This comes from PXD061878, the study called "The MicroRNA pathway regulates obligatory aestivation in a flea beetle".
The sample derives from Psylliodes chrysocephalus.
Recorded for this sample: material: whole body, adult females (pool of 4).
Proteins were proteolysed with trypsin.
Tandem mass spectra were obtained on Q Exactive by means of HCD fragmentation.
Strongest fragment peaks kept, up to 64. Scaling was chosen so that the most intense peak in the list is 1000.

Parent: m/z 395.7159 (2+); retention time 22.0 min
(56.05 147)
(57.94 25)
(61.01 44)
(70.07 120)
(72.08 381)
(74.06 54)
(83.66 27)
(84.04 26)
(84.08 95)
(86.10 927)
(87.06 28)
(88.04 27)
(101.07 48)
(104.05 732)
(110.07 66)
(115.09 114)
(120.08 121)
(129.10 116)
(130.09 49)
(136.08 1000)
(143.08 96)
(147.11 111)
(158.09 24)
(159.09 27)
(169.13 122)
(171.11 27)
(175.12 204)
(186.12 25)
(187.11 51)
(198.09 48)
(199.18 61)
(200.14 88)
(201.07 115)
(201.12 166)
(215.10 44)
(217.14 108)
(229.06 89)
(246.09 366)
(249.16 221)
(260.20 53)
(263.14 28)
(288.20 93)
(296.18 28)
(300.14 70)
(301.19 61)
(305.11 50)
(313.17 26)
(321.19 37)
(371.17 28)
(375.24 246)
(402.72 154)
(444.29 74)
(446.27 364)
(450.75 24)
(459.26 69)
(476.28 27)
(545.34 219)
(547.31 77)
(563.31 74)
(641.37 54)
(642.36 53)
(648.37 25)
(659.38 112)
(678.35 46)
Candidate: MNVASLR (99%)
PTMs: none
Elemental formula: C32H59N11O10S
Calculated monoisotopic mass: 789.4167 Da
Matched intensity: 50%
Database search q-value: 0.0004
Source protein: G-protein coupled receptors family 1 profile domain-containing protein (PSYICH_LOCUS5176, A0A9P0CIV9)
Species: Psylliodes chrysocephalus
Precursor neutral mass: 789.417 Da
Residues the ladder does not order: none
Fragment ions: V immonium (72.08) | L/I immonium (86.10) | N immonium (87.06) | M immonium (104.05) | y1-NH3 (158.09) | internal VA (171.11) | y1 (175.12) | internal SL (201.12) | b2-NH3 (229.06) | b2 (246.09) | y2 (288.20) | y6-H2O²⁺ (321.19) | y3 (375.24) | y4 (446.27) | y5 (545.34) | y6-H2O (641.37) | y6-NH3 (642.36) | y6 (659.38)